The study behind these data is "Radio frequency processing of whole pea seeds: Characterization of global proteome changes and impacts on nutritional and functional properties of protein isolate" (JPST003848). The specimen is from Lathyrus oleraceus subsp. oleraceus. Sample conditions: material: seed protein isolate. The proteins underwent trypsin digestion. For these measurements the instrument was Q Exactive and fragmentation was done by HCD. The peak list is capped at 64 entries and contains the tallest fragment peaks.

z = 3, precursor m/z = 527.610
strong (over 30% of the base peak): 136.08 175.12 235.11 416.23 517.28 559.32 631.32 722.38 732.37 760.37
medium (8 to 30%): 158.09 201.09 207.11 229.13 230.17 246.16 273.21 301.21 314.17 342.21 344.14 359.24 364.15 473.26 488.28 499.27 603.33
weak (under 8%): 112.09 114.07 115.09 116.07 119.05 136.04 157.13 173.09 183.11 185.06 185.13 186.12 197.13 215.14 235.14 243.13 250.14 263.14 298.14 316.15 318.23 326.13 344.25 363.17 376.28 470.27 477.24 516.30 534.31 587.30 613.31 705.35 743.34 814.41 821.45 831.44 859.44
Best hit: (tmt)-ADTNEVYAELAR
How sure: almost certain
Formula: C65[13C]4H110N17[15N]O24
Intensity explained: 89%
Bond coverage: 11 of 11
Precursor neutral mass: 1579.808 Da
Residues whose order the peaks leave open: none
Matched peaks: {"Imm-Y": 136.08, "b4": 631.32, "b5": 760.37, "b2": 416.23, "y6": 722.38, "y1": 175.12, "a5": 732.37, "y5": 559.32, "int(YA)": 235.11, "b3": 517.28, "y3": 359.24, "int(YA-28)": 207.11, "tag ion": 230.17, "int(YAE)": 364.15, "y4": 488.28, "b1": 301.21, "a4": 603.33, "int(AE)": 201.09, "y2-17": 229.13, "y1-17": 158.09, "b3-18": 499.27, "y3-17": 342.21, "y2": 246.16, "int(AEL)": 314.17, "a1": 273.21, "int(EL-28)": 215.14, "b5-17": 743.34, "b6": 859.44, "y7": 821.45, "int(LA)": 185.13, "int(VY-28)": 235.14, "int(AE-28)": 173.09, "int(VY)": 263.14, "int(EL)": 243.13, "b4-18": 613.31, "Imm-R-17": 112.09, "a6": 831.44, "int(LA-28)": 157.13, "y4-18": 470.27, "y6-17": 705.35, "int(YAEL)": 477.24}